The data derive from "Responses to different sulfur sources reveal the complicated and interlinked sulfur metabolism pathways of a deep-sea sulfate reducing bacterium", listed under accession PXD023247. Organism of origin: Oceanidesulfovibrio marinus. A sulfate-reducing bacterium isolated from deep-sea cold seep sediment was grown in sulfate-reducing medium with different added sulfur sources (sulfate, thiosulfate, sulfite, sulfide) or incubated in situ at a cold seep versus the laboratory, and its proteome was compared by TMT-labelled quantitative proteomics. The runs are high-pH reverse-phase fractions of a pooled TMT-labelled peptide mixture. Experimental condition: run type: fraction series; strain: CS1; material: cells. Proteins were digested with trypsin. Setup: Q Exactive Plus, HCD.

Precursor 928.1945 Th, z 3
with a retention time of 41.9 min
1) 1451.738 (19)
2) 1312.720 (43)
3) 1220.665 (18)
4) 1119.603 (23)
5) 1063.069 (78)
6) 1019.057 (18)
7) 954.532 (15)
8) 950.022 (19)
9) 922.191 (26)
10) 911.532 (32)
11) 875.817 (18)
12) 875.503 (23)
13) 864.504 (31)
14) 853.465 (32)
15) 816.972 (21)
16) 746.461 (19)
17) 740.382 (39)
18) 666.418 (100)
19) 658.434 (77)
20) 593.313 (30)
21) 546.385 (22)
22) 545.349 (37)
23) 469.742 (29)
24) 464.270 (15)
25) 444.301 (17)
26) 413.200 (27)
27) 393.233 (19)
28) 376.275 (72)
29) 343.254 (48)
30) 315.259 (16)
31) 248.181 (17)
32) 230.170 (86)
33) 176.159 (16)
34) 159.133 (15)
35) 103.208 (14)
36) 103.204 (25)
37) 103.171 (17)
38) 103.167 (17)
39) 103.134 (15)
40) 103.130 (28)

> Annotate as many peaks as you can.
y1+ at 376.275, y3+ at 546.385, y5+ at 746.461, y6+ at 875.503, y8++ at 666.418, y10++ at 816.972, y12++ at 950.022, y14++ at 1063.069, y15++ at 1119.603, y17++ at 1220.665, b1+ at 343.254, b2+ at 444.301, b3+ at 545.349, b4+ at 658.434, b10+ at 1451.738, b12++ at 954.532, b13++ at 1019.057, a1+ at 315.259, precursor-H2O+++ at 922.191, intact tag at 230.170

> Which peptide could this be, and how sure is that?
[+229.1629]-LTTIPEHEWDK[+229.1629]VEAEAVK[+229.1629]
ID confidence: very high

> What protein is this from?
C4-dicarboxylate ABC transporter (DQK91_17960, A0A6P1ZCY8), residues 298 to 315.

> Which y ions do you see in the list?
y1, y3, y5, y6, y8, y10, y12, y14, y15 and y17.